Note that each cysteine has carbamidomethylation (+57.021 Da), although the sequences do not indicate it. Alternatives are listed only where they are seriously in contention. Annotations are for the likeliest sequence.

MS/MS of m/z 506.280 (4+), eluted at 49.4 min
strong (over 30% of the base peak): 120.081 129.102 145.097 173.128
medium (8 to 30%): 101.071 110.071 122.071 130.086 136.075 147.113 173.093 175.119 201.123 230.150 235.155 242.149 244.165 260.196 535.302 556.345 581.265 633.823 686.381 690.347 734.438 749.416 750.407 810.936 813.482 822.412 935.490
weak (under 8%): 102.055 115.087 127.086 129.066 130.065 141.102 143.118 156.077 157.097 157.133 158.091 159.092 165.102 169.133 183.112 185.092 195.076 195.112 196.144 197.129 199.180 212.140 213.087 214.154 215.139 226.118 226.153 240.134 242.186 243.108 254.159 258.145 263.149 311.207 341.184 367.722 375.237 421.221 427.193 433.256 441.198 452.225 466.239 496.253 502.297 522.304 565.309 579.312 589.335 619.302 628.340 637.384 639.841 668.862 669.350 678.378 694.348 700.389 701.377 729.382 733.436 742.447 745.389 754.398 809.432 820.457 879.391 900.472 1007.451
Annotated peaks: 147.113 [y1+ +K], 260.196 [y2+ +I], 502.297 [y4+ +NQ], 589.335 [y5+ +S], 686.381 [y6+ +P], 633.823 [y11++], 754.398 [y13++ +QI], 810.936 [y14++ +I], 173.093 [b2+ +TA], 668.862 [b12++], 129.102 [y1-H2O+], 130.086 [y1-NH3+], 242.186 [y2-H2O+], 669.350 [y6-NH3+], 745.389 [y13-H2O++], 145.097 [a2+], 101.071 [immonium Q]
Rank 1: TATKIQIPRPDDPSNQIK 0.99
Chemical formula: C87H148N26O29; Calculated monoisotopic mass: 2021.0906 Da; Explained intensity: 29%; Source protein: Vigilin (HDLBP, Q00341); Position in protein: 180-197; Precursor neutral mass: 2021.091 Da

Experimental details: Species: Homo sapiens. Cleaved with trypsin. MS2 fragmentation method: HCD.